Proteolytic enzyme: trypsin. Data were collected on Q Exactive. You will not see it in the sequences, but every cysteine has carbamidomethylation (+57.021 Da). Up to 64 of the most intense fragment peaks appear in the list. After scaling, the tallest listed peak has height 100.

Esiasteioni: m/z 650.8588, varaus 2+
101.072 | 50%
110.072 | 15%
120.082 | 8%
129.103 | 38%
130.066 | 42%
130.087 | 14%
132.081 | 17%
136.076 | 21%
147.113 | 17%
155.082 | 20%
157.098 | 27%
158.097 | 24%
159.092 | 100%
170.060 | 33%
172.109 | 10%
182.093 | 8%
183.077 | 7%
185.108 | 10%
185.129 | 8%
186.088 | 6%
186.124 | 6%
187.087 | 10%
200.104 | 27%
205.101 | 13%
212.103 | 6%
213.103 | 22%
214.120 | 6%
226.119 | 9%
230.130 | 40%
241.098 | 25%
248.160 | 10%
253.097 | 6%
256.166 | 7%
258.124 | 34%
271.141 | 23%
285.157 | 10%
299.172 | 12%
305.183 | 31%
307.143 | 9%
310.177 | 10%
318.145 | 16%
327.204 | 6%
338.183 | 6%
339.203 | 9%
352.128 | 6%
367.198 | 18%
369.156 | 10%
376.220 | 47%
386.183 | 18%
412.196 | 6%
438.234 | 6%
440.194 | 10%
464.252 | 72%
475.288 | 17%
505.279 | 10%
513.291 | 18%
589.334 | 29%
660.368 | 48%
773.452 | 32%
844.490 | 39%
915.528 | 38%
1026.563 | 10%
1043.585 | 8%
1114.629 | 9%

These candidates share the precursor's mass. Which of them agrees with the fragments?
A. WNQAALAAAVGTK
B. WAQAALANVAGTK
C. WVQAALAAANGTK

Selected: B, WAQAALANVAGTK. The number of matched b and y ions is 5 for A, 14 for B and 4 for C.

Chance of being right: 90%
Fragment matches: y1 +K 147.113, y2 +T 248.160, y3 +G 305.183, y4 +A 376.220, y5 +V 475.288, y6 +N 589.334, y7 +A 660.368, y8 +L 773.452, y9 +A 844.490, y10 +A 915.528, y11 +Q 1043.585, y12 +A 1114.629, b2 +WA 258.124, b3 +Q 386.183, y1-18 129.103, y1-17 130.087, y11-17 1026.563, y11-18^2 513.291, b3-17 369.156, b4-17 440.194, a2 230.130, internal-AQ-28 172.109, internal-AL 185.129, internal-AN 186.088, internal-NV-28 186.124, internal-AQ 200.104, internal-NV 214.120, internal-AAL 256.166, internal-AQA 271.141, internal-ANV 285.157, internal-LAN 299.172, internal-AALA 327.204, imm(Q) 101.072, imm(W) 159.092